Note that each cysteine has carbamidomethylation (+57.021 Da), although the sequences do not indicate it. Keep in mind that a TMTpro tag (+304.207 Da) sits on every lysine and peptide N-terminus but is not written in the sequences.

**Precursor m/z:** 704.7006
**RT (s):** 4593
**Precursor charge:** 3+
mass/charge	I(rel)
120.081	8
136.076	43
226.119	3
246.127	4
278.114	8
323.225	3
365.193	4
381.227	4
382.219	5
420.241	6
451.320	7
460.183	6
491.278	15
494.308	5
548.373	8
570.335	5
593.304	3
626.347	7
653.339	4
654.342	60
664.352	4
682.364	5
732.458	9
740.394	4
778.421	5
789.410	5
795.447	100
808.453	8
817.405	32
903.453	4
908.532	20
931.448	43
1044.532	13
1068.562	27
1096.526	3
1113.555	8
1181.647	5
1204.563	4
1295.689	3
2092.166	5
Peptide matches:
#1 DAYYNLCLPQRPNAL - almost certain
Elemental formula: C88[13C]7H147N23[15N]2O27S | Calculated mass: 2111.0795 Da | Precursor mass error: +0.2 ppm | Bonds covered: 9 of 14 | Protein's organism: Rattus norvegicus | Neutral mass: 2111.080 Da | Residues the ladder does not order: P9-Q10, R11-L15
Labelled peaks: imm. Y = 136.076 | internal-PQ = 226.119 | internal-YN = 278.114 | internal-PQR = 382.219 | b1 = 420.241 | b2 = 491.278 | y5 = 570.335 | a3 = 626.347 | b3 = 654.342 | internal-PQRPNA = 664.352 | y7-NH3 = 778.421 | a4 = 789.410 | y7 = 795.447 | b4 = 817.405 | a5 = 903.453 | y8 = 908.532 | b5 = 931.448 | b6 = 1044.532 | y9 = 1068.562 | y10 = 1181.647 | b7 = 1204.563 | y11 = 1295.689

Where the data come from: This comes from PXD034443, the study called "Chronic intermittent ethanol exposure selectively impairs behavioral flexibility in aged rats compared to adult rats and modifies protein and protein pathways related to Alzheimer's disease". Sample source (organism): Rattus norvegicus. Sample conditions: material: hippocampus; time: aged (70 weeks old at start); tmt mix: ethanol gavage and water gavage rats; fraction: 3. The digesting enzyme was trypsin. Measured on Q Exactive HF.